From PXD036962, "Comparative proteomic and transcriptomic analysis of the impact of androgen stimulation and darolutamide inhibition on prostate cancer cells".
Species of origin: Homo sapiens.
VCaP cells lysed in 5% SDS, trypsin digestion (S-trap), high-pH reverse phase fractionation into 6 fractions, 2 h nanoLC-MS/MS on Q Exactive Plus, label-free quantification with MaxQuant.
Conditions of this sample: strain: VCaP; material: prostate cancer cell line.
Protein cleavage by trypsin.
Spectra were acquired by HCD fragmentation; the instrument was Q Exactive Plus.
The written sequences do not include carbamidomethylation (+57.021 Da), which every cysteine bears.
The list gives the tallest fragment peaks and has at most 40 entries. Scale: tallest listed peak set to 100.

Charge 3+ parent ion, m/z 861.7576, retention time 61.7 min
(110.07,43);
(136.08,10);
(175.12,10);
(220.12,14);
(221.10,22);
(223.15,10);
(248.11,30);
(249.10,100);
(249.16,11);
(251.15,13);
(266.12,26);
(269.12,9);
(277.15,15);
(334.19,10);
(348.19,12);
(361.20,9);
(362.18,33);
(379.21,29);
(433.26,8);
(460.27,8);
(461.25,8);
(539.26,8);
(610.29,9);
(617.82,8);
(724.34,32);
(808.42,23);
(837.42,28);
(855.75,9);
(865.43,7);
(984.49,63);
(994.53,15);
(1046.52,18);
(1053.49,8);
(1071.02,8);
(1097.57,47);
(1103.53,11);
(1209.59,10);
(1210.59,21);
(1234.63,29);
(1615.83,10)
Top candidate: QHIVNDM(ox)NPGNLHLFINAYNSR
P(correct): 0.99
Modifications: oxidation on M7
Chemical formula: C112H171N35O34S
Precursor error: +2.4 ppm
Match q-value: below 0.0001
Protein: Protein NDRG1 (NDRG1, Q92597)
Protein positions: 213-234
What each peak is: 249.10 [b2-NH3], 984.49 [y8], 1097.57 [y9], 110.07 [immonium H], 362.18 [b3-NH3], 724.34 [y6], 248.11 [b2-H2O], 379.21 [b3], 1234.63 [y10], 837.42 [y7], 266.12 [b2], 808.42 [y14++], 251.15 [int. HI], 136.08 [immonium Y], 175.12 [y1], 1615.83 [y14], 223.15 [int. HI-CO], 610.29 [y5], 361.20 [b3-H2O], 855.75 [prec-H2O+++], 269.12 [int. NPG], 617.82 [y10++], 539.26 [y4], 460.27 [b4-H2O], 1053.49 [y18++], 461.25 [b4-NH3], 865.43 [y15++]